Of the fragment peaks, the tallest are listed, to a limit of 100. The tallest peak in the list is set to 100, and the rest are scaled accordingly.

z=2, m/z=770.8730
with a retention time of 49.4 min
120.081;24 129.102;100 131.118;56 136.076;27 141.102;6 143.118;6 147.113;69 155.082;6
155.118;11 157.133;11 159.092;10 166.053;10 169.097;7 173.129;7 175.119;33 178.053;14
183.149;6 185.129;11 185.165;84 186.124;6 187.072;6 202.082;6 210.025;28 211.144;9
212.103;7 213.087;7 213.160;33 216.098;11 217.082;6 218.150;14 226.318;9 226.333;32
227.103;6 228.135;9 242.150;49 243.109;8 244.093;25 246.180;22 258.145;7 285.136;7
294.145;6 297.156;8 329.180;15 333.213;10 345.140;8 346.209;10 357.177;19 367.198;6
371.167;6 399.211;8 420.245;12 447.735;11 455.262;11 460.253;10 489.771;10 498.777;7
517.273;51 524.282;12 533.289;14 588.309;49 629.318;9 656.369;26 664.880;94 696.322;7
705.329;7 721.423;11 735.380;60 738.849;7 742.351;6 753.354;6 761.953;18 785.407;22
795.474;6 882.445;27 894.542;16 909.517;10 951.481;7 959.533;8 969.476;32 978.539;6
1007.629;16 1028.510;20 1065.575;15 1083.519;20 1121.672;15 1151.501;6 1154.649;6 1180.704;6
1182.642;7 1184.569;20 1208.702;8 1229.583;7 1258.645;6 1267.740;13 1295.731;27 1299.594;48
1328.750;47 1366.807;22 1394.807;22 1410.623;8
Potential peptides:
  LQDTNSFFAGNQAK (almost certain)
Modifications: none
Elemental formula: C67H101N19O23
Theoretical neutral mass: 1539.7318 Da
Mass error: -0.2 ppm
Cleavages seen: 12 of 13
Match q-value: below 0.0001
Fragment annotation: 120.081 imm F; 129.102 y1-H2O; 147.113 y1; 218.150 y2; 242.150 b2; 243.109 int. AGN; 329.180 a3; 345.140 int. QDT; 346.209 y3; 357.177 b3; 371.167 int. AGNQ; 460.253 y4; 517.273 y5; 588.309 y6; 705.329 y13-H2O 2+; 735.380 y7; 882.445 y8; 969.476 y9; 1083.519 y10; 1184.569 y11; 1299.594 y12; 1410.623 y13-NH3
Likely also present: VIPLRESVLNSSVK, charge 2, m/z 770.96; its peaks: 213.160 b2; 246.180 y2; 333.213 y3; 420.245 y4; 795.474 b7; 894.542 b8; 1007.629 b9; 1121.672 b10; 1208.702 b11; 1295.731 b12; 1328.750 y12; 1394.807 b13

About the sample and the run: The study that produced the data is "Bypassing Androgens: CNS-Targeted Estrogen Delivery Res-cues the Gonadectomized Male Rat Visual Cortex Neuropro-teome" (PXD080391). In terms of species, the sample is from Rattus norvegicus. The sample: strain: Brown Norway; material: visual cortex. Proteins were cut into peptides with trypsin. Tandem mass spectra were obtained on Orbitrap Exploris 480.